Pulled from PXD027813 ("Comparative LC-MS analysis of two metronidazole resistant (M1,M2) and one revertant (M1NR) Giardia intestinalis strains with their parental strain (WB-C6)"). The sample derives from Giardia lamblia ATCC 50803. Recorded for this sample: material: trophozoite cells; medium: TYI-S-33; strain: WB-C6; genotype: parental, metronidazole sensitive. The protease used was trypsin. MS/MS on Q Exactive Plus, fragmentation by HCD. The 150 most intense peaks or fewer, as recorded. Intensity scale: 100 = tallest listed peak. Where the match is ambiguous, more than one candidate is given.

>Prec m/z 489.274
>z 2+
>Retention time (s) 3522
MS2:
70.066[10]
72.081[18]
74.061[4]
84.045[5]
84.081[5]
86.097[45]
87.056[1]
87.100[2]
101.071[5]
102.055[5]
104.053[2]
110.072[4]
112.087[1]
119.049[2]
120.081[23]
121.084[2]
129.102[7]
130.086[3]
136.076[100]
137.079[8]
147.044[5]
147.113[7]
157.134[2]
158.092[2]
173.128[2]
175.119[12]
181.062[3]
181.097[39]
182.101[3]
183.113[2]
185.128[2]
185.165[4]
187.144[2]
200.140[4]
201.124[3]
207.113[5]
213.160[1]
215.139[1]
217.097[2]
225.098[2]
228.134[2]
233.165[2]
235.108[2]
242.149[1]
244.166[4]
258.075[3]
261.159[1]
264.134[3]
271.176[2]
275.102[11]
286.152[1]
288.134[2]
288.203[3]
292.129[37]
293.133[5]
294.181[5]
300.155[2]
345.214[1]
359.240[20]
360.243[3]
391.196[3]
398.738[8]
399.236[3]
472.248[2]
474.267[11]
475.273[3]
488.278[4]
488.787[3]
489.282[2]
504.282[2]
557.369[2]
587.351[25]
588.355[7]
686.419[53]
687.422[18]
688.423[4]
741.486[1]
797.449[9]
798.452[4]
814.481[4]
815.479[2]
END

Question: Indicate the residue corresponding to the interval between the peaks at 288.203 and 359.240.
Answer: The spacing of 71.037 matches alanine (A), whose residue mass is 71.037.

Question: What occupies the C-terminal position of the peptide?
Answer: R, that is, arginine.

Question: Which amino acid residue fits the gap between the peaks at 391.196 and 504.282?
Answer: The gap equals 113.086 and corresponds to leucine or isoleucine (L/I), which has a residue mass of 113.084.

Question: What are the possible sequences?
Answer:
1. YQVLDAIR: 99%

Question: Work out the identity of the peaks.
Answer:
m/z 136.08: Y immonium
m/z 686.42: y6
m/z 86.10: L/I immonium
m/z 292.13: b2
m/z 587.35: y5
m/z 359.24: y3
m/z 687.42: y6 isotope
m/z 72.08: V immonium
m/z 175.12: y1
m/z 474.27: y4
m/z 275.10: b2-NH3
m/z 797.45: y7-NH3
m/z 398.74: y7-H2O^2+
m/z 137.08: Y immonium isotope
m/z 588.36: y5 isotope
m/z 84.05: Q-NH3 immonium
m/z 294.18: y5^2+
m/z 293.13: b2 isotope
m/z 101.07: Q immonium
m/z 814.48: y7
m/z 798.45: y7-NH3 isotope
m/z 688.42: y6 2nd isotope
m/z 185.17: int. VL-CO
m/z 200.14: int. QV-CO
m/z 391.20: b3
m/z 399.24: y7-H2O^2+ isotope
m/z 360.24: y3 isotope
m/z 475.27: y4 isotope
m/z 264.13: a2
m/z 288.20: y2
m/z 87.10: L/I immonium isotope
m/z 300.16: int. LDA
m/z 157.13: int. AI-CO
m/z 815.48: y7 isotope
m/z 271.18: y2-NH3
m/z 504.28: b4
m/z 228.13: int. QV
m/z 158.09: y1-NH3
m/z 185.13: int. AI
m/z 112.09: R-NH3 immonium
m/z 213.16: int. VL